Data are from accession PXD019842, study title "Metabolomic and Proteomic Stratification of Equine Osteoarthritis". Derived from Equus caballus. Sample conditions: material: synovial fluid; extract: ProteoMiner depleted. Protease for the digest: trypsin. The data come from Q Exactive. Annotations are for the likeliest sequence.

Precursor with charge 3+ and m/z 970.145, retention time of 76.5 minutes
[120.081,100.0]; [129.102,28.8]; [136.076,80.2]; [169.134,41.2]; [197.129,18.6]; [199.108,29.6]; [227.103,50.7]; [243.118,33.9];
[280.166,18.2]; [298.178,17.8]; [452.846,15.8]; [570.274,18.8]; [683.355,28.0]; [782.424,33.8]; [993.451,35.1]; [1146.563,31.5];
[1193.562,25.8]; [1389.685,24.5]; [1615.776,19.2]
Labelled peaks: y8 (993.451) | y10 (1193.562) | y12 (1389.685) | y14 (1615.776) | b5 (570.274) | b6 (683.355) | b7 (782.424) | b10 (1146.563) | a1 (129.102) | internal-PV-CO (169.134) | internal-PV (197.129) | internal-PE-CO (199.108) | internal-PE (227.103) | internal-PVT-H2O (280.166) | internal-PVT (298.178) | imm. F (120.081) | imm. Y (136.076)
Best match: [+57.0215]-VPVGC[+57.0215]LVSNYFPEPVTVSWNC[+57.0215]DALK
Estimated confidence: speculative, 25%
Not ruled out: n/a